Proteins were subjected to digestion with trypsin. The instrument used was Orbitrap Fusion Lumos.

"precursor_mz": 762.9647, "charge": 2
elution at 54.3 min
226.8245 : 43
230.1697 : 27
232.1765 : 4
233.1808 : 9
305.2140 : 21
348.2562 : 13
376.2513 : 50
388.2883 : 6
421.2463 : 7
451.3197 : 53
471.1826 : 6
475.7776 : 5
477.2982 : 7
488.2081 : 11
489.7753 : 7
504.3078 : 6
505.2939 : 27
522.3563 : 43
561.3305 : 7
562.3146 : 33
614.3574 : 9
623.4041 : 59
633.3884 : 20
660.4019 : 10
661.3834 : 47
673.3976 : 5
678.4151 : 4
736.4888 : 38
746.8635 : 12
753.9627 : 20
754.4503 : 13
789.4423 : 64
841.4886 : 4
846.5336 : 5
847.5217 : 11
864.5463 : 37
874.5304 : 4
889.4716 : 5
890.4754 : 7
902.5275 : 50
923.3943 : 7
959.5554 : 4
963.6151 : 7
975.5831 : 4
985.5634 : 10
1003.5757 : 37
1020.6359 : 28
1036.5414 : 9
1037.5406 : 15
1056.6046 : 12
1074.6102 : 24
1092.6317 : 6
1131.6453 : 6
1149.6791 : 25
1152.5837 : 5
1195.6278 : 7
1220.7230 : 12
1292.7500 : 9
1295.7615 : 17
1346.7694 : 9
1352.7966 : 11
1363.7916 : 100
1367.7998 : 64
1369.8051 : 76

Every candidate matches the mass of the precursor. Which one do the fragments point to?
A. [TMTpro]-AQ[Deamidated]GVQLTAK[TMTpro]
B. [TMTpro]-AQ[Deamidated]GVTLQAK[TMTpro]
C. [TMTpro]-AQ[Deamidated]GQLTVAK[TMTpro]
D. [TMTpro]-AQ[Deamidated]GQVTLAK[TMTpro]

[TMTpro]-AQ[Deamidated]GVQLTAK[TMTpro], option A.

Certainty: 99%
Ions assigned: tag ion = 305.2140 | a1+ = 348.2562 | b1+ = 376.2513 | y1+ = 451.3197 | a2+ = 477.2982 | b2+ = 505.2939 | y2+ = 522.3563 | b3+ = 562.3146 | y3+ = 623.4041 | a4+ = 633.3884 | b4+ = 661.3834 | y4+ = 736.4888 | parent-H2O++ = 753.9627 | parent-NH3++ = 754.4503 | b5+ = 789.4423 | y5-H2O+ = 846.5336 | y5-NH3+ = 847.5217 | y5+ = 864.5463 | a6+ = 874.5304 | b6+ = 902.5275 | y6+ = 963.6151 | a7+ = 975.5831 | b7-H2O+ = 985.5634 | b7+ = 1003.5757 | y7+ = 1020.6359 | b8-H2O+ = 1056.6046 | b8+ = 1074.6102 | y8+ = 1149.6791